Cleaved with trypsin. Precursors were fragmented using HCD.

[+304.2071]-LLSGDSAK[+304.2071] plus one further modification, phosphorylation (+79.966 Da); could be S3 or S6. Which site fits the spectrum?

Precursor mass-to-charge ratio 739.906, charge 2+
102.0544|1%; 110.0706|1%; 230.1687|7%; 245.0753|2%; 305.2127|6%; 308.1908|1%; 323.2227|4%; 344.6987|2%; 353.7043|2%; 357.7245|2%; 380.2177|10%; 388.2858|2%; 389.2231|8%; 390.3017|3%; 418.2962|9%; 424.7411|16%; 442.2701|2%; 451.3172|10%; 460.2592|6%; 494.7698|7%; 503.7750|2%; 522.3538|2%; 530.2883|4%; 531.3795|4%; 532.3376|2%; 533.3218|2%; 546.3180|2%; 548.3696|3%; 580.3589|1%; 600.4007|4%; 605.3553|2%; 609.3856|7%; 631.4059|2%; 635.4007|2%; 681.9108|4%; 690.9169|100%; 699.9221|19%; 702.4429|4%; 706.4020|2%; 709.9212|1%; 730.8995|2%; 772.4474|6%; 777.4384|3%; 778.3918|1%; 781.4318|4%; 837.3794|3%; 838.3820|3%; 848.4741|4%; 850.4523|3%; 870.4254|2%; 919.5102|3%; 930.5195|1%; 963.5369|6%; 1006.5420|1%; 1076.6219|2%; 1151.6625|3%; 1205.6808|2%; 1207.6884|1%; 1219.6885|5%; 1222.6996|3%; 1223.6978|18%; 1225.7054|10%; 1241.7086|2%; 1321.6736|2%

Evidence: y3 at 609.3856, y5 at 781.4318 and b5 at 870.4254. Fits S3. Does not fit S6. Site: S3. Peptide: [+304.2071]-LLS[+79.9663]GDSAK[+304.2071].

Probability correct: 0.99
Identified fragments:
305.2127	tag ion
353.7043	y4-H2O++
390.3017	a1
418.2962	b1
451.3172	y1
522.3538	y2
531.3795	b2
600.4007	b3-H3PO4
609.3856	y3
690.9169	prec-H3PO4++
706.4020	y4-H2O
730.8995	prec-H2O++
772.4474	b5-H3PO4
781.4318	y5
850.4523	y6-H3PO4
870.4254	b5
930.5195	b7-H3PO4
963.5369	y7-H3PO4